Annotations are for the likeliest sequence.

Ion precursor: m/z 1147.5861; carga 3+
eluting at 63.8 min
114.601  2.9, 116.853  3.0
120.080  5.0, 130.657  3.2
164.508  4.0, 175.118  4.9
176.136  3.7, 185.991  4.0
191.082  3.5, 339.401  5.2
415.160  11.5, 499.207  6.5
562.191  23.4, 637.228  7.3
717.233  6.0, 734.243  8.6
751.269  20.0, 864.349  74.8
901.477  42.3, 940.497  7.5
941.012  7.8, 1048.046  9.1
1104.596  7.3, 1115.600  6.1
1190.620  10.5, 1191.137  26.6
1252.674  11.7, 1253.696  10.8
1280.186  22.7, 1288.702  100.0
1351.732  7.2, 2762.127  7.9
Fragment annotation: {"175.118": "y_1", "901.477": "y_8", "1115.600": "y_10", "1252.674": "y_11", "1351.732": "y_12", "940.497": "y_18++", "1048.046": "y_20++", "1104.596": "y_21++", "1190.620": "y_23++", "1288.702": "y_25++", "1280.186": "y_25-NH3++", "120.080": "imm. F"}
Best candidate: QSFSMGNIPVATLSQGSSPVTVHTLPSGPQLFR, highly likely, 90%
PTMs: none
Chemical formula: C152H242N42O47S
Backbone bonds with an ion: 10 of 32
Precursor neutral mass: 3439.736 Da
Order not shown by the fragments: Q1-I8, P9-V10, A11-T12, S14-Q15, G16-T21, T24-L25, P26-F32

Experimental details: The analysed material came from Homo sapiens. Fragmentation method: HCD.